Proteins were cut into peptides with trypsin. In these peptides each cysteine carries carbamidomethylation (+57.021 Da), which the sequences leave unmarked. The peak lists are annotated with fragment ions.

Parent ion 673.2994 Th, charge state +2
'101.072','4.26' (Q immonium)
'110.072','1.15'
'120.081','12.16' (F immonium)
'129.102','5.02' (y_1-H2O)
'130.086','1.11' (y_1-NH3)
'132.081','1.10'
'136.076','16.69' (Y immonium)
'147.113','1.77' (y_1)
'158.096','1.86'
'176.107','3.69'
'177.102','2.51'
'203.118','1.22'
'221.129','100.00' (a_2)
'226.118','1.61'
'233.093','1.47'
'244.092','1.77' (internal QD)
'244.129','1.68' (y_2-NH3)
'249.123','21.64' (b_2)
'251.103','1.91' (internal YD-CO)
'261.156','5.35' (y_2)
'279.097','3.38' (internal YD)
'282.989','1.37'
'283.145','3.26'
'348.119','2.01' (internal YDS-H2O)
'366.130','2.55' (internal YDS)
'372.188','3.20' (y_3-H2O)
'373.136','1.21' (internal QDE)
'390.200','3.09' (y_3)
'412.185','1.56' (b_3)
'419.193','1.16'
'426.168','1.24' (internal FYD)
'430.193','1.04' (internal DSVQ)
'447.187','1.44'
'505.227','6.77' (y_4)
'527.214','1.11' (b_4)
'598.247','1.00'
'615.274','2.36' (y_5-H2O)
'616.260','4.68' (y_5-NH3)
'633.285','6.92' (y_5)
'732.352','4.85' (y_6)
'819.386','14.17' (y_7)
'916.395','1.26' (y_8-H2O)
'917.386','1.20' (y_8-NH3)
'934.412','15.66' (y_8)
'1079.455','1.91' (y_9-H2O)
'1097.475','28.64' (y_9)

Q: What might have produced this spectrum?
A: TFYDSVQDENK - 0.99

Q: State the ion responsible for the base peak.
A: That's a_2 at m/z 221.129, in other words the first 2 residues (TF), charge 1+, minus CO.

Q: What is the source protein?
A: ParA family protein (F7218_06270, A0A1Q2PBS4, Helicobacter pylori), residues 98 to 108 (shared; other genes: 3).

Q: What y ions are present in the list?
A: y1, y2, y3, y4, y5, y6, y7, y8 and y9.